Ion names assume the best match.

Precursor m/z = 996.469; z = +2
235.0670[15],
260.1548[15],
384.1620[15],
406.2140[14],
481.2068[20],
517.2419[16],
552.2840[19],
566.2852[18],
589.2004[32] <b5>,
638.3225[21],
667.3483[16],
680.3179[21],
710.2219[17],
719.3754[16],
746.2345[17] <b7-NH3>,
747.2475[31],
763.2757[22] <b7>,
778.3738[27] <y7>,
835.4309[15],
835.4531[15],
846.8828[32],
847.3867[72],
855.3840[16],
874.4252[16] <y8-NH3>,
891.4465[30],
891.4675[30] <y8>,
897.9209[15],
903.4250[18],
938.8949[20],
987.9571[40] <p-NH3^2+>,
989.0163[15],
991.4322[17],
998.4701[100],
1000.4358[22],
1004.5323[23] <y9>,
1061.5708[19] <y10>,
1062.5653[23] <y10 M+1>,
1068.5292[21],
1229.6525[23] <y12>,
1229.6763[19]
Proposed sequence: EANNC[+57.0215]SSPAGILVDAMSQK, probability 90%
Modified residues: carbamidomethylation on C5
Formula: C80H134N24O31S2
Theoretical neutral mass: 1990.9088 Da
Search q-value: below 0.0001
Source protein: Signal transducer and activator of transcription 5A (STAT5A, P42229)

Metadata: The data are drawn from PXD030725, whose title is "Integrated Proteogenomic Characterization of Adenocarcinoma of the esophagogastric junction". Derived from Homo sapiens. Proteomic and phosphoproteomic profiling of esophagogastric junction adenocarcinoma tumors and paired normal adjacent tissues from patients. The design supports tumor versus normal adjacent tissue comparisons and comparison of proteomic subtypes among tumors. Recorded for this sample: material: esophagogastric junction tissue. The proteins underwent trypsin digestion. Run on autoflex.